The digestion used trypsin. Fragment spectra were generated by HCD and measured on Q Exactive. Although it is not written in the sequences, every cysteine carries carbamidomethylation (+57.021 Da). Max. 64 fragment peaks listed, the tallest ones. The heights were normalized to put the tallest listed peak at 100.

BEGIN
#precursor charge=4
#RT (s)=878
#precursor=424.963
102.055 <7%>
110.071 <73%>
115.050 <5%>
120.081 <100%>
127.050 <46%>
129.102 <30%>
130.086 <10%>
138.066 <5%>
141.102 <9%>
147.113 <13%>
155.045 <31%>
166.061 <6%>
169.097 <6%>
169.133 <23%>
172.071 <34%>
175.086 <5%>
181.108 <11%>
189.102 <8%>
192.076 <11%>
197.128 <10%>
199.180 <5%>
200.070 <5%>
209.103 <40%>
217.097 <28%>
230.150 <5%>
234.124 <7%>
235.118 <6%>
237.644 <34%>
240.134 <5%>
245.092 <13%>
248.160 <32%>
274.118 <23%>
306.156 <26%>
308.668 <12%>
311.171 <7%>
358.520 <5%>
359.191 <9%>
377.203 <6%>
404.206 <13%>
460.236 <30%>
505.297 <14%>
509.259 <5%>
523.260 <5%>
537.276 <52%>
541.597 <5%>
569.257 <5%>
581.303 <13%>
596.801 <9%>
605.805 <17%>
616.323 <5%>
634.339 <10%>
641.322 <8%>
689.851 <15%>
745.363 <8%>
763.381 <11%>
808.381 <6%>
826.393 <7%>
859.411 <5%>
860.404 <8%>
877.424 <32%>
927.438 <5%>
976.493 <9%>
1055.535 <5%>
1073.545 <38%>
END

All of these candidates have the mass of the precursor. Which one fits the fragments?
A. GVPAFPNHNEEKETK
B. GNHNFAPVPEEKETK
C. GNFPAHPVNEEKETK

The answer is GNFPAHPVNEEKETK, option C. Matching b and y ions: 8 for A, 9 for B and 19 for C.

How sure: 0.99
Peak annotations: immonium E (102.055) | immonium H (110.071) | immonium F (120.081) | y(1)-H2O (129.102) | y(1)-NH3 (130.086) | int. PA-CO (141.102) | y(1) (147.113) | b(2)-NH3 (155.045) | int. PA (169.097) | int. PV-CO (169.133) | b(2) (172.071) | int. AH-CO (181.108) | y(3)^2+ (189.102) | int. PV (197.128) | int. AH (209.103) | y(2)-H2O (230.150) | int. HP (235.118) | y(2) (248.160) | int. PAH (306.156) | y(5)-H2O^2+ (308.668) | int. PVN (311.171) | y(9)^3+ (358.520) | y(3)-H2O (359.191) | y(3) (377.203) | y(10)^3+ (404.206) | y(12)^3+ (460.236) | y(4) (505.297) | y(13)^3+ (509.259) | y(9)^2+ (537.276) | int. PVNEE (569.257) | y(10)-H2O^2+ (596.801) | y(10)^2+ (605.805) | y(5)-H2O (616.323) | y(5) (634.339) | y(11)^2+ (641.322) | y(12)^2+ (689.851) | y(6) (763.381) | y(7)-H2O (859.411) | y(7)-NH3 (860.404) | y(7) (877.424) | y(8) (976.493) | y(9)-H2O (1055.535) | y(9) (1073.545)